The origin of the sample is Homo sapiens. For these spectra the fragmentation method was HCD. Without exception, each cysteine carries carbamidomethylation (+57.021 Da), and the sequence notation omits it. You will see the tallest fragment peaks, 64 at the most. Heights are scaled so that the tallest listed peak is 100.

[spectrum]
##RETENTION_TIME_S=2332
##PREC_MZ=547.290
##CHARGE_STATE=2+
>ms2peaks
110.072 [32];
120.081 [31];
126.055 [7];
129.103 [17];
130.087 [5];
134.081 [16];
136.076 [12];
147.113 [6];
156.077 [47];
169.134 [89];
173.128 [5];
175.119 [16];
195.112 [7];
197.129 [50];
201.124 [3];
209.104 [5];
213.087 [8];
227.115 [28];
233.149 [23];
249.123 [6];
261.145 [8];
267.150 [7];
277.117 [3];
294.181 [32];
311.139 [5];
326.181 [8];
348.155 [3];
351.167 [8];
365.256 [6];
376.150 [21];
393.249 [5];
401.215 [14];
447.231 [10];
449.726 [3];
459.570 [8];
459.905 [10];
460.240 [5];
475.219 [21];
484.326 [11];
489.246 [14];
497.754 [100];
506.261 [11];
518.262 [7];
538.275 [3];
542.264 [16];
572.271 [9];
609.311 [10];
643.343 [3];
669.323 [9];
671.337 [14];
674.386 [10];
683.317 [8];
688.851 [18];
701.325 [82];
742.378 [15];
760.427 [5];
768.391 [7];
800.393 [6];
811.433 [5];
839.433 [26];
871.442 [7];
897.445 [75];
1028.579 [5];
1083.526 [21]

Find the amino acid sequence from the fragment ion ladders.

The uncharged mass of the precursor at m/z 547.290 (2+) is 1092.565 Da.

y ions: C-terminus first, starting mass water plus a proton (19.018):
y1 156.077: +137.059 = H
y2 227.115: +71.038 = A
y3 326.181: +99.066 = V
y4 489.246: +163.065 = Y
y6 701.325: +212.079 = a gap that could be D + P
y7 800.393: +99.068 = V
y8 897.445: +97.052 = P
From the end of the y ladder to the whole peptide (MH+): 196.13 = a gap that could be P + V

b ions, from the N-terminus, starting at a proton (1.007):
b2 197.129: +196.122 = a gap that could be P + V
b3 294.181: +97.052 = P
b4 393.249: +99.068 = V
b? 768.391: +375.142 = residues not identified by this step
From the last b ion to the whole peptide (MH+, less water): 307.17 = residues not identified by this step

Result: [196.122 Da]PV[212.079 Da]YVAH, incomplete where a mass is shown.

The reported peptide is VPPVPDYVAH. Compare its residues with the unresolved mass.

Gap 196.122 -> VP (196.121)
Gap 212.079 -> PD (212.080)
Total: 1092.560 Da calculated, 1092.565 Da from the precursor.

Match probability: 0.99
What each peak is: {"497.754": "y9++", "169.134": "a2", "701.325": "y6", "897.445": "y8", "197.129": "b2", "156.077": "y1", "110.072": "imm. H", "294.181": "b3", "227.115": "y2", "475.219": "internal VPDY", "376.150": "internal PDY", "671.337": "internal PVPDYV", "489.246": "y4", "136.076": "imm. Y", "506.261": "internal PPVPD", "572.271": "internal PVPDY", "669.323": "internal PPVPDY", "213.087": "internal PD", "683.317": "y6-H2O", "326.181": "y3", "351.167": "y6++", "768.391": "b7", "195.112": "internal PP", "800.393": "y7", "365.256": "a4", "393.249": "b4", "209.104": "y2-H2O"}